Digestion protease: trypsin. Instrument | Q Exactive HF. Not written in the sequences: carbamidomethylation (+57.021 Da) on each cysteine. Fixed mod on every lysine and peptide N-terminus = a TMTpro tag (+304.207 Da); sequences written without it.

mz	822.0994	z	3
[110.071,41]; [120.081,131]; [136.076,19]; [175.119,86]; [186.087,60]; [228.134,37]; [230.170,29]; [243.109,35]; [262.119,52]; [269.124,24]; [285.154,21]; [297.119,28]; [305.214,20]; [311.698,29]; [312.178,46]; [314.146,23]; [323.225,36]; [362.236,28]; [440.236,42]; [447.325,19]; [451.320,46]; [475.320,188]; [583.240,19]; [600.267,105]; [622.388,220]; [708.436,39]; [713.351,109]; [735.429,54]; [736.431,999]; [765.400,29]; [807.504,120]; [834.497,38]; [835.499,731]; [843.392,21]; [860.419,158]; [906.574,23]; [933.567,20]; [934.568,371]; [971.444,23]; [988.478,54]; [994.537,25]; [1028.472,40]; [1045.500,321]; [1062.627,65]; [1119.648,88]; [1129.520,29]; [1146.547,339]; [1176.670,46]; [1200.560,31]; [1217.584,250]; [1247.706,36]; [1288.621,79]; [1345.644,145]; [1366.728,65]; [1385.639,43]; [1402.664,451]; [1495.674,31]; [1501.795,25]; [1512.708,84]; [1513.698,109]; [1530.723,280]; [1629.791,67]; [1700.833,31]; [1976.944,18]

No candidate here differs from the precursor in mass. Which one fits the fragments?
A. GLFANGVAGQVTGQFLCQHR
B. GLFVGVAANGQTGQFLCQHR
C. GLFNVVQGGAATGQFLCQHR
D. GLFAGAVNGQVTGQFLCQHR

Option C, GLFNVVQGGAATGQFLCQHR. Matches among the b and y ions: 12 for A, 12 for B, 25 for C and 12 for D.

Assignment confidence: 99%
Matched peaks:
* 110.071 = immonium H
* 120.081 = immonium F
* 175.119 = y1
* 186.087 = QG internal
* 228.134 = VQ internal
* 243.109 = QGG internal
* 262.119 = FN internal
* 285.154 = VQG internal
* 305.214 = cleaved tag
* 312.178 = y2
* 314.146 = QGGA internal
* 362.236 = b1
* 440.236 = y3
* 447.325 = a2
* 475.320 = b2
* 583.240 = y4-NH3
* 600.267 = y4
* 622.388 = b3
* 708.436 = a4
* 713.351 = y5
* 736.431 = b4
* 807.504 = a5
* 835.499 = b5
* 843.392 = y6-NH3
* 860.419 = y6
* 906.574 = a6
* 934.568 = b6
* 971.444 = y7-NH3
* 988.478 = y7
* 1028.472 = y8-NH3
* 1045.500 = y8
* 1062.627 = b7
* 1119.648 = b8
* 1129.520 = y9-NH3
* 1146.547 = y9
* 1176.670 = b9
* 1200.560 = y10-NH3
* 1217.584 = y10
* 1247.706 = b10
* 1288.621 = y11
* 1345.644 = y12
* 1385.639 = y13-NH3
* 1402.664 = y13
* 1512.708 = y14-H2O
* 1513.698 = y14-NH3
* 1530.723 = y14
* 1629.791 = y15